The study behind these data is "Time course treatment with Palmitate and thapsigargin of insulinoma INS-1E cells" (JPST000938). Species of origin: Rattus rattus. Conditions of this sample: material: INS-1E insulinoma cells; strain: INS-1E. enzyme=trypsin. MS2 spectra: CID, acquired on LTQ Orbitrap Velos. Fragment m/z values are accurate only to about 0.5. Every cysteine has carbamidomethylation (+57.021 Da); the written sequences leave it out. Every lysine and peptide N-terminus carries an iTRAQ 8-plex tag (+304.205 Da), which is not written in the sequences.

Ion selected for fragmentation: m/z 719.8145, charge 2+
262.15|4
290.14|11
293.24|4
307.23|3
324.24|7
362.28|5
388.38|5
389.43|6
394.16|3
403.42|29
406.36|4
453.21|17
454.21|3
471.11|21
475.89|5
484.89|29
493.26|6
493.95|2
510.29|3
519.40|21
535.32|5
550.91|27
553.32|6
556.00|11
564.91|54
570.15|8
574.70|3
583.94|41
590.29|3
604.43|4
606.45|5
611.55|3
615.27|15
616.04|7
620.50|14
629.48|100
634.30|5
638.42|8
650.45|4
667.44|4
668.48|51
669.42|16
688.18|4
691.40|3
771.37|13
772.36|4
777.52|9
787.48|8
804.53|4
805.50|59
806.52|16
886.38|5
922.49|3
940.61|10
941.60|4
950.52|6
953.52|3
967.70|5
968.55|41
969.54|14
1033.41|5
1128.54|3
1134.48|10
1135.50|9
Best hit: TFDHYCEY [almost certain, 99%]
Elemental formula: C58[13C]7H87N14[15N]O20S; Bonds covered: 7 of 7; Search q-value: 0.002; Specificity: one end was not made by the enzyme
Peak annotations:
* 629.48 = b7²⁺
* 805.50 = b4
* 564.91 = b6²⁺
* 668.48 = b3
* 968.55 = b5
* 403.42 = b4²⁺
* 484.89 = b5²⁺
* 471.11 = y3
* 453.21 = y3-H2O
* 669.42 = b3 13C
* 806.52 = b4 13C
* 969.54 = b5 13C
* 771.37 = y5
* 777.52 = a4
* 787.48 = b4-H2O
* 553.32 = b2
* 950.52 = b5-H2O
* 535.32 = b2-H2O
* 1033.41 = y7
* 886.38 = y6
* 634.30 = y4
* 293.24 = y2-H2O
* 650.45 = b3-H2O
* 772.36 = y5 13C
* 406.36 = b1
* 1128.54 = b6